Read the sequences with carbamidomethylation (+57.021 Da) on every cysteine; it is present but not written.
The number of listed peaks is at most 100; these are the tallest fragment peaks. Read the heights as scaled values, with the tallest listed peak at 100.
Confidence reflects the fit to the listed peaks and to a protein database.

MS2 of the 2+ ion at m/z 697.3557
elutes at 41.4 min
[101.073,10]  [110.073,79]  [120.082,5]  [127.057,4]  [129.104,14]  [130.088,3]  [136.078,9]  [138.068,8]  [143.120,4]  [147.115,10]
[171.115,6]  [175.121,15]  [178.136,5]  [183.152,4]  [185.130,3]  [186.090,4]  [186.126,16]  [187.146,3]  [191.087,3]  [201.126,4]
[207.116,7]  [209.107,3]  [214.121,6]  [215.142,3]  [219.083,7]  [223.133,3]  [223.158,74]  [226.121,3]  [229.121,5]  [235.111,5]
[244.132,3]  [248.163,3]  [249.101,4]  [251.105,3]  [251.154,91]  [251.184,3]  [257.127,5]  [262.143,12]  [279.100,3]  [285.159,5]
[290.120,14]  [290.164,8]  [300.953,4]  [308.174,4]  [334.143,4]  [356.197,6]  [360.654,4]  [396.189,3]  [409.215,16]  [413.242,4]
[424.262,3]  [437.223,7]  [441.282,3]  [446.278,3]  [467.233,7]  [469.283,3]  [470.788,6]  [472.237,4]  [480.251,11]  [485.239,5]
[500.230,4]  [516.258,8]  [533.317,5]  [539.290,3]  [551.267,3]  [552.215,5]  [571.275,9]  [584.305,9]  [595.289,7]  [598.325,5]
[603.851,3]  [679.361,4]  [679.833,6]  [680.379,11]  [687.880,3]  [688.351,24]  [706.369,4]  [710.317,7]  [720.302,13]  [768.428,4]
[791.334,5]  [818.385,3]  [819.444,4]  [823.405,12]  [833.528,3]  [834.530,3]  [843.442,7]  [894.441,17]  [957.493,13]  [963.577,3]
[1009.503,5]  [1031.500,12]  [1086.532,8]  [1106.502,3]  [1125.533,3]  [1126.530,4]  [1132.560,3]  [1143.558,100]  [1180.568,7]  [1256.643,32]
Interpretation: HLGENYFSGTIR
Probability: 99%
Competing matches: none
Modifications: none
Chemical formula: C62H92N18O19
Matched intensity: 56%
Backbone bonds with an ion: 10 of 11
From protein: Crp/Fnr family transcriptional regulator (RAK27_03300, A0AAW9JQV1)
Protein positions: 169-180
Organism: Carnobacterium maltaromaticum
Peak assignments:
* 175.121 = y1
* 446.278 = y4
* 533.317 = y5
* 680.379 = y6
* 843.442 = y7
* 957.493 = y8
* 1086.532 = y9
* 1143.558 = y10
* 1256.643 = y11
* 251.154 = b2
* 308.174 = b3
* 437.223 = b4
* 551.267 = b5
* 1106.502 = b10
* 1125.533 = y10-H2O
* 1126.530 = y10-NH3
* 290.164 = b3-H2O
* 223.158 = a2
* 688.351 = p-H2O²⁺
* 143.120 = int. LG-CO
* 171.115 = int. LG
* 187.146 = int. TI-CO
* 207.116 = int. FS-CO
* 215.142 = int. TI
* 235.111 = int. FS
* 110.073 = immonium H
* 120.082 = immonium F
* 136.078 = immonium Y

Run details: Proteolysis: trypsin. The fragmentation method was HCD, and the measurements were made on Q Exactive HF-X.